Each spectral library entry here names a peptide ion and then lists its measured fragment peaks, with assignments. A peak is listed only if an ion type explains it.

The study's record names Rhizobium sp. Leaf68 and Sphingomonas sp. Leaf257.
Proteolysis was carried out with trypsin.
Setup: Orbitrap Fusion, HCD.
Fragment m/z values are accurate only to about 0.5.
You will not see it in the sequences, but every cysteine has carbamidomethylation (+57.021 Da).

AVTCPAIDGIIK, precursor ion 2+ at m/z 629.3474
	[129.12 2] y1-H2O
	[143.11 31] a2
	[147.04 4] y1
	[153.08 2] b2-H2O
	[171.11 24] b2
	[244.11 3] a3
	[254.12 6] b3-H2O
	[260.17 4] y2
	[272.13 11] b3
	[413.90 26] y8++
	[430.31 14] y4
	[432.17 2] b4
	[493.90 15] y9++
	[545.36 8] y5
	[546.34 2] y5 13C
	[620.48 5] precursor-H2O++
	[658.47 7] y6
	[729.47 7] y7
	[808.47 2] y8-H2O
	[826.57 100] y8
	[827.52 20] y8 13C
	[828.39 2] b8
	[986.56 8] y9
	[987.48 2] y9 13C
	[1087.66 9] y10
	[1088.68 2] y10 13C
Est. probability: 0.99

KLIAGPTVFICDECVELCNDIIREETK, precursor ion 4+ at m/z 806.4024
	[120.05 100] immonium F
	[129.12 23] y1-H2O
	[248.24 19] y2
	[355.18 11] b3
	[377.17 16] y3
	[408.30 10] b4-H2O
	[426.36 19] b4
	[464.53 13] b9++
	[483.33 14] b5
	[662.36 14] y5
	[663.50 27] b7-H2O
	[681.46 22] b7
	[682.42 12] b7 13C
	[696.13 29] y11++
	[728.60 26] y17+++
	[760.59 66] y12++
	[775.37 11] y6
	[780.53 94] b8
	[781.51 41] b8 13C
	[810.04 57] y13++
	[888.61 9] y7
	[890.13 60] y14++
	[927.62 52] b9
	[928.61 39] b9 13C
	[954.63 45] y15++
	[1003.59 16] y8
	[1012.28 55] y16++
	[1040.61 13] b10
	[1092.23 63] y17++
Est. probability: 0.99